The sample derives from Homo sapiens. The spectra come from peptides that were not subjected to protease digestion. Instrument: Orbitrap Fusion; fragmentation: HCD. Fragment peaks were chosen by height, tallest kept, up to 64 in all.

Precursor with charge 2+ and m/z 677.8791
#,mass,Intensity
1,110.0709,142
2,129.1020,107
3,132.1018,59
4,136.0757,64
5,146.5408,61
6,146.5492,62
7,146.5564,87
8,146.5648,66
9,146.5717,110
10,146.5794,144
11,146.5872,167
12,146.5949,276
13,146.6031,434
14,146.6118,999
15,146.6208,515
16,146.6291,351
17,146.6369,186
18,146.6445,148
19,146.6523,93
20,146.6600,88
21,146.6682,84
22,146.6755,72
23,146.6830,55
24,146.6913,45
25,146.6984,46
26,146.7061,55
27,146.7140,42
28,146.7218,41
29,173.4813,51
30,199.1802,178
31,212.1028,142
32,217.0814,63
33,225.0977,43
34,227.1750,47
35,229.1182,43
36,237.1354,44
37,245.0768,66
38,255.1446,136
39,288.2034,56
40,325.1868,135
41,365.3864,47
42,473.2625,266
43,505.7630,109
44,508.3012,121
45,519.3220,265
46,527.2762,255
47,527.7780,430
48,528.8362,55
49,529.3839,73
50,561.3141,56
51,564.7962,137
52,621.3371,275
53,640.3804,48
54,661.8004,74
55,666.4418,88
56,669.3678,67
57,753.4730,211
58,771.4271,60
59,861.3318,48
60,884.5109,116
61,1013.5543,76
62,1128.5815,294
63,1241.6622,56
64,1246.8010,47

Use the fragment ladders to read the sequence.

Precursor m/z 677.8791 at 2+ works out to 1353.744 Da neutral mass.

y series (read from the C-terminus; start 19.018, water plus a proton):
y1 132.1018: +113.0840 = L/I
y2 288.2034: +156.1016 = R
y4 529.3839: +241.1805 = a gap (could be K + L/I, in either order)
y5 666.4418: +137.0579 = H
y6 753.4730: +87.0312 = S
y7 884.5109: +131.0379 = M
y8 1013.5543: +129.0434 = E
y9 1128.5815: +115.0272 = D
y10 1241.6622: +113.0807 = L/I
MH+ exceeds the last y ion by 113.09, corresponding to L/I

Combined: LLDEMSH<gap 241.1805>RL. These steps give only the mass of each gap. Any L could be I.

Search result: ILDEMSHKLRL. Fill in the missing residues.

241.1805 = KL (calculated 241.179)
The whole peptide comes to 1353.744 Da, against 1353.744 measured.

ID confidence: almost certain, 99%
Labelled peaks:
110.0709: imm. H
132.1018: y_1
199.1802: a_2
227.1750: b_2
288.2034: y_2
529.3839: y_4
564.7962: y_9^2
621.3371: y_10^2
666.4418: y_5
669.3678: precursor-NH3^2
753.4730: y_6
884.5109: y_7
1013.5543: y_8
1128.5815: y_9
1241.6622: y_10